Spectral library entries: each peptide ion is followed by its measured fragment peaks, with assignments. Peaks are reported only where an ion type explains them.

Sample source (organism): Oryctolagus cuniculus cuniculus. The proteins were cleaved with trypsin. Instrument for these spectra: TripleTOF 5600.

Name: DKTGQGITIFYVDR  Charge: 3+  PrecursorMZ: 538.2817
913.477 = 29 y7 / 896.481 = 3 b9-H2O /
812.433 = 22 y6 / 801.416 = 7 b8 /
783.404 = 10 b8-H2O / 699.349 = 100 y5 /
683.344 = 5 b7-NH3 / 587.278 = 13 b6 /
570.257 = 3 b6-NH3 / 569.266 = 6 b6-H2O /
552.279 = 59 y4 / 535.257 = 5 y4-NH3 /
530.260 = 3 b5 / 457.241 = 3 y7(2+) /
402.202 = 5 b4 / 389.216 = 21 y3 /
372.189 = 8 y3-NH3 / 362.210 = 3 int. TIF /
345.175 = 6 b3 / 344.158 = 8 int. TGQG /
327.169 = 3 b3-H2O / 311.139 = 15 int. FY /
290.148 = 9 y2 / 287.135 = 4 int. TGQ /
283.143 = 25 int. FY-CO / 273.121 = 17 y2-NH3 /
272.163 = 4 int. GIT / 263.140 = 4 int. YV /
261.159 = 3 int. IF / 254.150 = 3 int. GIT-H2O /
244.130 = 7 b2 / 235.145 = 10 int. YV-CO /
233.164 = 4 int. IF-CO / 226.118 = 6 b2-H2O /
215.140 = 7 int. IT / 187.145 = 14 int. IT-CO /
186.088 = 3 int. GQ / 175.120 = 19 y1 /
158.093 = 4 y1-NH3 / 136.076 = 22 imm Y /
120.081 = 27 imm F
Probability: 0.98

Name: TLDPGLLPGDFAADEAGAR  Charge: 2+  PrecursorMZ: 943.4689
1289.630 = 12 y13 / 1176.521 = 100 y12 /
1159.520 = 7 y12-NH3 / 1079.485 = 9 y11 /
907.416 = 33 y9 / 760.365 = 9 y8 /
710.413 = 14 b7 / 618.281 = 8 y6 /
597.324 = 17 b6 / 503.255 = 47 y5 /
488.217 = 14 int. PGDFA / 485.240 = 8 y5-H2O /
383.192 = 12 int. LDPG / 374.213 = 21 y4 /
330.167 = 10 b3 / 303.175 = 6 y3 /
286.155 = 7 y3-NH3 / 270.108 = 31 int. DPG /
268.166 = 52 int. PGL / 187.146 = 20 a2 /
120.080 = 7 imm F
Probability: 0.99